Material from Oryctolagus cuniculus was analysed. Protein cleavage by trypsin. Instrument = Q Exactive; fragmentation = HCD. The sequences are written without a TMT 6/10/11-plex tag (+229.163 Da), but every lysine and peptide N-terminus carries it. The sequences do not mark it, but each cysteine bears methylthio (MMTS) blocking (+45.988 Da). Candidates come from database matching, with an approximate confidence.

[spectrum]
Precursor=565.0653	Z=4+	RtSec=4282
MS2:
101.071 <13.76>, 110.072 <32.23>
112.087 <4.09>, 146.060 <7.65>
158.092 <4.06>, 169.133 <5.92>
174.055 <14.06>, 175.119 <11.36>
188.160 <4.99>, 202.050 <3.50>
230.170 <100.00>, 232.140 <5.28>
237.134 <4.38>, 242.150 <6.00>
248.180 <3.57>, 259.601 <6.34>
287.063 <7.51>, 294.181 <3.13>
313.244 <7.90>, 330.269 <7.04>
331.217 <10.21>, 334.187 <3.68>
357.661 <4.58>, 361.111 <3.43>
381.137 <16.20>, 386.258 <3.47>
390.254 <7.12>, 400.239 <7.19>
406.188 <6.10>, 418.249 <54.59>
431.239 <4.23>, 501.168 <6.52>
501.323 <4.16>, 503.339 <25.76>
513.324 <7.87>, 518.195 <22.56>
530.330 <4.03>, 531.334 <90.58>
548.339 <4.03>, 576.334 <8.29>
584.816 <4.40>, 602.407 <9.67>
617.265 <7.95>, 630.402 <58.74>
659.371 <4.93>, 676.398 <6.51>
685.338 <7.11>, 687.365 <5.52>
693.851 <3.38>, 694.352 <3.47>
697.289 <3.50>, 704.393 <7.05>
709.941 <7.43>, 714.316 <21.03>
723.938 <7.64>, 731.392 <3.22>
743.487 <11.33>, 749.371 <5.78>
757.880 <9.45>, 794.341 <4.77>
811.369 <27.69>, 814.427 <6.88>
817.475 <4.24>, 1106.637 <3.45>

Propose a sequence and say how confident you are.
TSLVLQW(diox)KPPVHCGR (confidence 0.90)

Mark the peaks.
101.071: imm. Q | 110.072: imm. H | 112.087: imm. R-NH3 | 158.092: y_1-NH3 | 175.119: y_1 | 230.170: intact tag | 232.140: y_2 | 237.134: int. VH | 242.150: int. LQ | 259.601: y_4²⁺ | 287.063: int. HC | 294.181: int. PPV | 331.217: b_1 | 334.187: int. PVH | 357.661: y_6²⁺ | 381.137: y_3 | 390.254: a_2 | 400.239: b_2-H2O | 406.188: y_7²⁺ | 418.249: b_2 | 431.239: int. PPVH | 501.168: y_4-NH3 | 503.339: a_3 | 513.324: b_3-H2O | 518.195: y_4 | 531.334: b_3 | 548.339: int. W(diox)K-CO | 576.334: int. W(diox)K | 584.816: y_8²⁺ | 602.407: a_4 | 617.265: y_5 | 630.402: b_4 | 685.338: y_9-NH3²⁺ | 693.851: y_9²⁺ | 694.352: y_9²⁺ isotope | 697.289: y_6-NH3 | 704.393: int. QW(diox)K | 714.316: y_6 | 723.938: b_8²⁺ | 743.487: b_5 | 749.371: y_10-NH3²⁺ | 757.880: y_10²⁺ | 794.341: y_7-NH3 | 811.369: y_7 | 814.427: y_11²⁺ | 817.475: int. LQW(diox)K

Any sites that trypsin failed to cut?
None.

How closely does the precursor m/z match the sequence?
By calculation the m/z is 565.0642, which means an error of +1.9 ppm.